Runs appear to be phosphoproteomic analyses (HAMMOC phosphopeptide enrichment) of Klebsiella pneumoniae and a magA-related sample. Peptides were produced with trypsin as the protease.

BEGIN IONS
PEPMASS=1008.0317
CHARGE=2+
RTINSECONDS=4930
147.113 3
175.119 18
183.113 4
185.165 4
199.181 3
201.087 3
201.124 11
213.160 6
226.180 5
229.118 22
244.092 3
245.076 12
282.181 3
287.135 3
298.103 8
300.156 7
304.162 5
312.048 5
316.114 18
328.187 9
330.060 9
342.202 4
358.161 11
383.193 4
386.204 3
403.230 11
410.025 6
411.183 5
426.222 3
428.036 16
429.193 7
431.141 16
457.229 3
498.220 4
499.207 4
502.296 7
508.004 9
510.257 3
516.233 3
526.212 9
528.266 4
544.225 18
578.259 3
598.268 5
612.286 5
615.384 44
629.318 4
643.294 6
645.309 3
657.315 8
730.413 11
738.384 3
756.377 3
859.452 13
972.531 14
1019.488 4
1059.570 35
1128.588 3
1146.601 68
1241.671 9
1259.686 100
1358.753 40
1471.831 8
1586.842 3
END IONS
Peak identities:
175.119	y1 +R
304.162	y2 +E
403.230	y3 +V
502.296	y4 +V
615.384	y5 +L
730.413	y6 +D
859.452	y7 +E
972.531	y8 +L
1059.570	y9 +S
1146.601	y10 +S
1259.686	y11 +L
1358.753	y12 +V
1471.831	y13 +L
229.118	b2 +LD
358.161	b3 +E
429.193	b4 +A
544.225	b5 +D
657.315	b6 +L
756.377	b7 +V
287.135	y2-NH3
386.204	y3-NH3
1128.588	y10-H2O
1241.671	y11-H2O
411.183	b4-H2O
526.212	b5-H2O
201.124	a2
516.233	a5
629.318	a6
185.165	internal-LV-CO
201.087	internal-EA
213.160	internal-LV
245.076	internal-DE
298.103	internal-DEA-H2O
300.156	internal-ADL
316.114	internal-DEA
328.187	internal-DLV
431.141	internal-DEAD
457.229	internal-EDLV
Likeliest peptide: LDEADLVLSSLEDLVVER [secure]
Chemical formula: C87H147N21O33 | Calculated monoisotopic mass: 2014.0470 Da | Cleavages seen: 16 of 17 | Order taken from the database: L1-D2